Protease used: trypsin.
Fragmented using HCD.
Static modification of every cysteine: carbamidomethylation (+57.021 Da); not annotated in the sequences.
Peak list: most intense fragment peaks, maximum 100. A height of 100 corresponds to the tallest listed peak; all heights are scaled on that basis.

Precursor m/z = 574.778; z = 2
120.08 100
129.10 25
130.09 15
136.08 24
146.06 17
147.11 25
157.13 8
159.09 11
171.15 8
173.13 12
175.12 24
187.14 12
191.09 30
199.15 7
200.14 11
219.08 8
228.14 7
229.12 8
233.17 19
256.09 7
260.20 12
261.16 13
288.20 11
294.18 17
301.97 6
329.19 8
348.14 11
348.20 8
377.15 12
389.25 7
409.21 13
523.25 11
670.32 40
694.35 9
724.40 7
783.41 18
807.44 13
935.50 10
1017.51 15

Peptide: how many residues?
It has 9 residues.

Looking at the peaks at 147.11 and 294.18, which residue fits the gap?
Subtraction gives 147.07, which matches the residue mass of phenylalanine (F) (147.07).

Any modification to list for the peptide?
None.

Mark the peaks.
m/z 120.08: Imm-F
m/z 129.10: y1-H2O
m/z 130.09: y1-NH3
m/z 147.11: y1
m/z 191.09: a2
m/z 219.08: b2
m/z 233.17: int FI-CO
m/z 261.16: int FI
m/z 294.18: y2
m/z 348.14: b3-H2O
m/z 377.15: int FND
m/z 409.21: y3
m/z 523.25: y4
m/z 670.32: y5
m/z 783.41: y6
m/z 1017.51: y8

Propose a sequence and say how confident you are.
{"MSFIFNDFK": 0.99}